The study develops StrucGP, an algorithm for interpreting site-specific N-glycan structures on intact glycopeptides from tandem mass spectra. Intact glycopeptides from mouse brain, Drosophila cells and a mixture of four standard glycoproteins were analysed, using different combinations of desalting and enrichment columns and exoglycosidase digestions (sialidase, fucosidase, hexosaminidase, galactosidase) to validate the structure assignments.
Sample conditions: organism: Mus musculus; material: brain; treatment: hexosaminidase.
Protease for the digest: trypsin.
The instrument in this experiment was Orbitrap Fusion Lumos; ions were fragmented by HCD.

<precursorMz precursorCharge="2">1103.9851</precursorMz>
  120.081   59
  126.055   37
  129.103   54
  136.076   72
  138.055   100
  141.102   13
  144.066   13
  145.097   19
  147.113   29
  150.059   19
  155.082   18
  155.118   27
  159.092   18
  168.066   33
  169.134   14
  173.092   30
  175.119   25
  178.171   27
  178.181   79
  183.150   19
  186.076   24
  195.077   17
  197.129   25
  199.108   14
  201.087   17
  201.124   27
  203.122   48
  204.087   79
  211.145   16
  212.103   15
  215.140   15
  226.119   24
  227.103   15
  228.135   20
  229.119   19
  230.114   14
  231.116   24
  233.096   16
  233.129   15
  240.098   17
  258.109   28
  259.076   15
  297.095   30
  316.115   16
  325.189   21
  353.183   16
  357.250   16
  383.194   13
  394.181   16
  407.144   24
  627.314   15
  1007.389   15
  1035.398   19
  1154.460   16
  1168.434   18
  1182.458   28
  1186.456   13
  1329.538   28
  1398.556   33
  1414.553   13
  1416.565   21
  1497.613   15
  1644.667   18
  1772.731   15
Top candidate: VMYMDEEHFFSVEQITAM (prob. 0.99)
Molecular formula: C98H143N21O31S3; Precursor error: +6.1 ppm; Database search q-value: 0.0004; Stretches of unproven order: V1-M2, M4-H8, V12-E13, I15-A17
Labelled peaks: {"y1": 150.059, "b2": 231.116, "b3": 394.181, "b8": 1035.398, "b9": 1182.458, "b10": 1329.538, "b11": 1416.565, "b13": 1644.667, "b14": 1772.731, "b11-H2O": 1398.556, "b12-H2O": 1497.613, "a2": 203.122, "a9": 1154.460, "Imm-F": 120.081, "Imm-Y": 136.076}